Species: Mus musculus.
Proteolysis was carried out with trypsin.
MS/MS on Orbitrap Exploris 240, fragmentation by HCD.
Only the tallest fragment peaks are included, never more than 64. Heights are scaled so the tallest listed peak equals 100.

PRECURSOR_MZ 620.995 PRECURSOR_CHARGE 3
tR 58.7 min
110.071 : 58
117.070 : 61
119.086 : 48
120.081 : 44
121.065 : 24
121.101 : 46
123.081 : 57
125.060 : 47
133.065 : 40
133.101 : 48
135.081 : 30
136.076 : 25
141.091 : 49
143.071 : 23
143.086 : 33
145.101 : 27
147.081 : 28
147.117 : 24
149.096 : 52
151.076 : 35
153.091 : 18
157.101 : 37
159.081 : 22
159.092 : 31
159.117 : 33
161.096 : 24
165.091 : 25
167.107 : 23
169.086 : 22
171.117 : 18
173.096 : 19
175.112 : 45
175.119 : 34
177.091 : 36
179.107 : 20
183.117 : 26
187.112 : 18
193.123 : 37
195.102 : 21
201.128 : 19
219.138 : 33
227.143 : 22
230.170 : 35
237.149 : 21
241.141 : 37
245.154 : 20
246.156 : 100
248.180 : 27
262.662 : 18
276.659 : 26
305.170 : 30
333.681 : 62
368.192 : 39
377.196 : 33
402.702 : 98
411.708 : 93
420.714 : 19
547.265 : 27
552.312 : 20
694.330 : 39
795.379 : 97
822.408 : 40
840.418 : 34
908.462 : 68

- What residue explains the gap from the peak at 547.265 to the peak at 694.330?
  A residue mass of 147.068, that of phenylalanine (F), matches the observed gap of 147.065.

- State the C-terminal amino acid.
  R (arginine).

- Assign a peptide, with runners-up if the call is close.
  [+229.1629]-GHGAGGSSILTFWDAR - 0.99

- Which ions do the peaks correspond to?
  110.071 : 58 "imm H"
117.070 : 61 "?"
119.086 : 48 "?"
120.081 : 44 "imm F"
121.065 : 24 "?"
121.101 : 46 "?"
123.081 : 57 "?"
125.060 : 47 "?"
133.065 : 40 "?"
133.101 : 48 "?"
135.081 : 30 "?"
136.076 : 25 "?"
141.091 : 49 "?"
143.071 : 23 "?"
143.086 : 33 "?"
145.101 : 27 "?"
147.081 : 28 "?"
147.117 : 24 "?"
149.096 : 52 "?"
151.076 : 35 "?"
153.091 : 18 "?"
157.101 : 37 "?"
159.081 : 22 "?"
159.092 : 31 "imm W"
159.117 : 33 "?"
161.096 : 24 "?"
165.091 : 25 "?"
167.107 : 23 "?"
169.086 : 22 "?"
171.117 : 18 "?"
173.096 : 19 "?"
175.112 : 45 "?"
175.119 : 34 "y_1"
177.091 : 36 "?"
179.107 : 20 "?"
183.117 : 26 "?"
187.112 : 18 "?"
193.123 : 37 "?"
195.102 : 21 "?"
201.128 : 19 "?"
219.138 : 33 "?"
227.143 : 22 "?"
230.170 : 35 "whole tag"
237.149 : 21 "?"
241.141 : 37 "b_3(2+)"
245.154 : 20 "?"
246.156 : 100 "y_2"
248.180 : 27 "?"
262.662 : 18 "?"
276.659 : 26 "b_4(2+)"
305.170 : 30 "b_5(2+)"
333.681 : 62 "b_6(2+)"
368.192 : 39 "b_7-18(2+)"
377.196 : 33 "b_7(2+)"
402.702 : 98 "?"
411.708 : 93 "b_8-18(2+)"
420.714 : 19 "b_8(2+)"
547.265 : 27 "y_4"
552.312 : 20 "b_4"
694.330 : 39 "y_5"
795.379 : 97 "y_6"
822.408 : 40 "b_8-18"
840.418 : 34 "b_8"
908.462 : 68 "y_7"

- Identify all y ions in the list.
  y1, y2, y4, y5, y6 and y7.

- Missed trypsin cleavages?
  Missed cleavages: none.

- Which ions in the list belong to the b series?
  b3, b4, b5, b6, b7 and b8.

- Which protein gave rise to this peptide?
  Pancreatic alpha-amylase 2a5 (Amy2a5, P00688), residues 316 to 331 (shared; other genes: 3).